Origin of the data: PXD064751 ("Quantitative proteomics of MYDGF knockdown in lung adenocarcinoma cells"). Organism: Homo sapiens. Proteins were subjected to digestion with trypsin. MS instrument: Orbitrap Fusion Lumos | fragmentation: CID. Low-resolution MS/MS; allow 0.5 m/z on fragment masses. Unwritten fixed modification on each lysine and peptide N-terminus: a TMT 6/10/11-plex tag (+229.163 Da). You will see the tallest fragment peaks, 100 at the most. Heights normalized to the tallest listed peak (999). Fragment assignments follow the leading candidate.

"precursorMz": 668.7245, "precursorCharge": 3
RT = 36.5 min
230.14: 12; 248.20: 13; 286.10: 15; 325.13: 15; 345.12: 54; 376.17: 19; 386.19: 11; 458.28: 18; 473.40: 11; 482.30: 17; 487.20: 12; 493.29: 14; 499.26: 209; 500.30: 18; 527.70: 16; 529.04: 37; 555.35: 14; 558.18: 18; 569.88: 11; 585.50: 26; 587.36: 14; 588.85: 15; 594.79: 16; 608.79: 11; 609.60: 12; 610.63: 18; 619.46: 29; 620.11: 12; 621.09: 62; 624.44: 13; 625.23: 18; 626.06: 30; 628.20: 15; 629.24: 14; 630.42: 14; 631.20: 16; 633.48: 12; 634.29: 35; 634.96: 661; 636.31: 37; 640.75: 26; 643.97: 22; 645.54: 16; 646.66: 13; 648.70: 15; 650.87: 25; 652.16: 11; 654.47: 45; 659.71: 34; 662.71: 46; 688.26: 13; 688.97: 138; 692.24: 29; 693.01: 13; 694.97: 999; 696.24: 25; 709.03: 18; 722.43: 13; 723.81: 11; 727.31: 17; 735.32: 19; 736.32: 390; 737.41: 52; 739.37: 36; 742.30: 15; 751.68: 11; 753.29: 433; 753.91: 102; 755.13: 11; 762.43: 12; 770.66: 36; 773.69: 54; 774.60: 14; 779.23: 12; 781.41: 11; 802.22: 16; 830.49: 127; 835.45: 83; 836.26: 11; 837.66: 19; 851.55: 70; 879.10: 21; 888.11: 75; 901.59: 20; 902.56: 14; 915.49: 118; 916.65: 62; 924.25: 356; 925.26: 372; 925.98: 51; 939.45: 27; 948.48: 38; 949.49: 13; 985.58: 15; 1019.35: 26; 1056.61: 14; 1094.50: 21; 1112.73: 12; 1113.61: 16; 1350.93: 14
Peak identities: 499.26 -> y4 | 529.04 -> y7 2+ +AKE | 585.50 -> y8 2+ +L | 634.96 -> y9 2+ +V | 692.24 -> y10 2+ +D | 830.49 -> y12 2+ +LY | 345.12 -> b1 +D | 736.32 -> b4 +LYD | 835.45 -> b5 +V | 948.48 -> b6 +L | 688.97 -> b8 2+ +AK | 753.29 -> b9 2+ +E | 851.55 -> b11 2+ +PV | 915.49 -> b12 2+ +Q | 662.71 -> precursor-H2O 3+ | 500.30 -> y4 isotope | 737.41 -> b4 isotope | 836.26 -> b5 isotope | 949.49 -> b6 isotope
Best candidate: DLYDVLAKEPVQR, 99%
Modified residues: only the fixed ones; Molecular formula: C85[13C]8H152N20[15N]2O26; Calculated monoisotopic mass: 2003.1457 Da; Error: +3.0 ppm; Backbone bonds with an ion: 9 of 12; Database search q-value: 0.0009; Organism: Homo sapiens; Neutral mass: 2003.152 Da